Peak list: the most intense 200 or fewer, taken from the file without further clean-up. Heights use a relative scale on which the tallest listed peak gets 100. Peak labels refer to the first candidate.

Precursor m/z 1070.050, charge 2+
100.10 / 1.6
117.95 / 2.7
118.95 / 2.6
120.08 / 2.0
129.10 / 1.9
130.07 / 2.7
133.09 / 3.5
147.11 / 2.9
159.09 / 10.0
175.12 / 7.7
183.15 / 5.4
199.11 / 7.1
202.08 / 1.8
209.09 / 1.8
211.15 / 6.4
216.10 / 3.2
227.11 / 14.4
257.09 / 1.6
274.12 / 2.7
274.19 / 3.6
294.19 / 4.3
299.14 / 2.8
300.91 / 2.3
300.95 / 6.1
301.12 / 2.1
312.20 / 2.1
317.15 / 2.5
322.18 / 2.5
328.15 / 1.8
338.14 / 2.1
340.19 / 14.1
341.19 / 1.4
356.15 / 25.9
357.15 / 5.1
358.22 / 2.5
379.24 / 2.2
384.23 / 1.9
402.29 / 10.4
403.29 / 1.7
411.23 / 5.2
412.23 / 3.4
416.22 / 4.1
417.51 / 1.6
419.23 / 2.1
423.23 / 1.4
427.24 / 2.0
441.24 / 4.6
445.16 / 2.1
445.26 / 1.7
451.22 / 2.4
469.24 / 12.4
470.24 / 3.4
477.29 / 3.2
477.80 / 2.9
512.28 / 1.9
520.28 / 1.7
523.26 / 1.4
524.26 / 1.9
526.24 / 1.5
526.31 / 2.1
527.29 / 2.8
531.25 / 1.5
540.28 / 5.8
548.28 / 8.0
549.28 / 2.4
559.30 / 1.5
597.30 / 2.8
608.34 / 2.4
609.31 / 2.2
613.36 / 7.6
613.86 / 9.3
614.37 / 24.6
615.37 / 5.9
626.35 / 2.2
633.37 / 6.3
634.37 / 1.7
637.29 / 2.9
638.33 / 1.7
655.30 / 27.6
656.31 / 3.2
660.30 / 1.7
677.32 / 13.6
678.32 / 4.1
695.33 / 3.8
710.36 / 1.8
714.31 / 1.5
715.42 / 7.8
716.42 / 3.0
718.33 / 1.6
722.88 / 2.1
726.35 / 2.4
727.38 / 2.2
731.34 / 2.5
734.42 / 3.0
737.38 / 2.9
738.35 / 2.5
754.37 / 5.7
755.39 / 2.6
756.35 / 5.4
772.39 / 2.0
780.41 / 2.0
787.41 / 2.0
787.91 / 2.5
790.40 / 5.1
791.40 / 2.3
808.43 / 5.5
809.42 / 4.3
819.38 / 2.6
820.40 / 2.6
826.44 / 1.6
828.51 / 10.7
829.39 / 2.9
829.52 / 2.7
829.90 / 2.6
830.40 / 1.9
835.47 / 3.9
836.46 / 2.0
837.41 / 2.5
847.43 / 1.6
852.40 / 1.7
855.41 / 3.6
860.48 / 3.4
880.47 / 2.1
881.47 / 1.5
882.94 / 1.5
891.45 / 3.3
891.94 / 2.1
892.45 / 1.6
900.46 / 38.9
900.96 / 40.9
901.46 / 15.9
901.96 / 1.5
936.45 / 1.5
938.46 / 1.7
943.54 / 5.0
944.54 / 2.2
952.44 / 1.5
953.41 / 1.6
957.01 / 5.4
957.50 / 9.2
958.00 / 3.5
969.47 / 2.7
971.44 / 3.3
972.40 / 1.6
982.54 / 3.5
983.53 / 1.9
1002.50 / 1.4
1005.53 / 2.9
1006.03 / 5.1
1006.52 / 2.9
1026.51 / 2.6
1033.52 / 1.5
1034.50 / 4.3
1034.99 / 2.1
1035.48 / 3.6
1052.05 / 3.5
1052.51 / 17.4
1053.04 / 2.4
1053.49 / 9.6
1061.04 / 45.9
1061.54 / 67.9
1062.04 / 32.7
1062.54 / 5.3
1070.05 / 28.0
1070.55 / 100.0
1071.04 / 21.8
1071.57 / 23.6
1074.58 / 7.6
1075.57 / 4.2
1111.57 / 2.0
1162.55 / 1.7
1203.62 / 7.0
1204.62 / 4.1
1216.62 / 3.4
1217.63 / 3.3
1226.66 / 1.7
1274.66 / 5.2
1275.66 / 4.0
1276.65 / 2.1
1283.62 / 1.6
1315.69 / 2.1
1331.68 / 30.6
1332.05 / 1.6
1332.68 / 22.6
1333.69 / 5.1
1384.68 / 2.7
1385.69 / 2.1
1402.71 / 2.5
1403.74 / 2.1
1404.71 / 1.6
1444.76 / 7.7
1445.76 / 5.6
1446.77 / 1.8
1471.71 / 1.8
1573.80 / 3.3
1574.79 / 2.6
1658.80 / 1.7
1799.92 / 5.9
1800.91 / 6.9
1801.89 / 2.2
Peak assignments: y1 at 175.12; int(PL-CO) at 183.15; a2 at 199.11; b2-H2O at 209.09; int(PL) at 211.15; b2 at 227.11; y2 at 274.19; a3 at 312.20; b3-H2O at 322.18; int(PEE-H2O) at 338.14; b3 at 340.19; int(PDK) at 341.19; int(PEE) at 356.15; int(PEE) iso1 at 357.15; y3 at 402.29; y3 iso1 at 403.29; b4-H2O at 419.23; int(LPEE) at 469.24; int(LPEE) iso1 at 470.24; b5-H2O at 548.28; b5-H2O iso1 at 549.28; int(PEEIGA) at 597.30; y5 at 614.37; y5 iso1 at 615.37; b6-H2O at 677.32; b6-H2O iso1 at 678.32; b6 at 695.33; y6 at 715.42; y6 iso1 at 716.42; y13^2+ at 722.88; y14^2+ at 787.41; y14^2+ iso1 at 787.91; b7-H2O at 790.40; b7-H2O iso1 at 791.40; b7 at 808.43; y7 at 828.51; b8-H2O at 847.43; y16-H2O^2+ at 891.45; y16-NH3^2+ at 891.94; y16-NH3^2+ iso1 at 892.45; y16^2+ at 900.46; y16^2+ iso1 at 900.96; y16^2+ iso2 at 901.46; y16^2+ iso3 at 901.96; y8 at 943.54; y8 iso1 at 944.54; y17^2+ at 957.01; y18^2+ at 1005.53; y18^2+ iso1 at 1006.03; precursor-H2O^2+ at 1061.04; precursor-NH3^2+ at 1061.54; precursor-NH3^2+ iso1 at 1062.04; precursor-NH3^2+ iso2 at 1062.54; precursor^2+ at 1070.05; y9 at 1074.58; y9 iso1 at 1075.57; y10 at 1203.62; y10 iso1 at 1204.62; y11 at 1274.66; y11 iso1 at 1275.66; y12 at 1331.68; y12 iso1 at 1332.68; y12 iso2 at 1333.69; y13 at 1444.76; y13 iso1 at 1445.76; y13 iso2 at 1446.77; y14 at 1573.80; y14 iso1 at 1574.79; y16 at 1799.92
Peptide: EPLPEEIGAEMDLTPDKVR
P(correct): 99%
Runners-up: none in contention
Monoisotopic mass: 2138.0565 Da
Share of listed intensity explained: 55%
Source protein: RNA polymerase sigma factor SigA (rpoD, A0AB35G0F0)
Position in protein: 293-311
Species: Leuconostoc gelidum

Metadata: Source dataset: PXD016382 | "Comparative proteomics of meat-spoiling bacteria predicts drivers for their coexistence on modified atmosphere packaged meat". Conditions of this sample: material: bacterial cells; medium: meat simulation medium; time: exponential growth phase. The proteins were cleaved with trypsin. The instrument in this experiment was Q Exactive HF-X; ions were fragmented by HCD.